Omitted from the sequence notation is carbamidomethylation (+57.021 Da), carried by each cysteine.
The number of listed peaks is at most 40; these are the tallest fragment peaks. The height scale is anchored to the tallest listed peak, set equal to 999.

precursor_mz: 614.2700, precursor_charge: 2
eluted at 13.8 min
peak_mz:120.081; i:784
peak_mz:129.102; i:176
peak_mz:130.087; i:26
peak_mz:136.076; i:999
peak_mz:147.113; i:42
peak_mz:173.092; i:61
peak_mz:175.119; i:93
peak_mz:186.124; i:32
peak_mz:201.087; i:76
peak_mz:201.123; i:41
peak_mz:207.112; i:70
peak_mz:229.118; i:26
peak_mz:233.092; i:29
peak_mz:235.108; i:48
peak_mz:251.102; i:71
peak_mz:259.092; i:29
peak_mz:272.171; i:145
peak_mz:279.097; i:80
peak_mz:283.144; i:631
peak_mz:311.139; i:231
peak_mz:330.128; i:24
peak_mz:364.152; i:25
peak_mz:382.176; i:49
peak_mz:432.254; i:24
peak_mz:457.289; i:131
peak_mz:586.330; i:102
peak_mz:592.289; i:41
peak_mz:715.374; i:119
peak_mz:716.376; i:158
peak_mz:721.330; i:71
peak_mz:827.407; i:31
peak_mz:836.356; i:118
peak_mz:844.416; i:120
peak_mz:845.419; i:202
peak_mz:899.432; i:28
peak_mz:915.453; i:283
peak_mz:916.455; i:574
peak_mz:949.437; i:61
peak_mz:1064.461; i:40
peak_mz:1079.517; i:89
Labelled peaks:
136.076: immonium Y
175.119: y1
251.102: a2
279.097: b2
432.254: y3
592.289: y4
721.330: y5
836.356: y6
949.437: y7
1064.461: y8
ID: YDIDECKER
ID confidence: 99%
Modifications: only the fixed ones; Calculated monoisotopic mass: 1226.5238 Da; Share of listed intensity explained: 27%; Bond coverage: 7 of 8; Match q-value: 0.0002; Precursor neutral mass: 1226.525 Da; Order taken from the database: K7-E8
Likely co-fragmented peptide: FYAEEEGKPR, charge 2, m/z 613.30; its peaks: y2 272.171, b2 311.139, b3 382.176, y4 457.289, y5 586.330, y6 715.374, y7 844.416, y8 915.453

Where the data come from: Digestion protease: trypsin. Instrument: Q Exactive HF (fragmentation by HCD).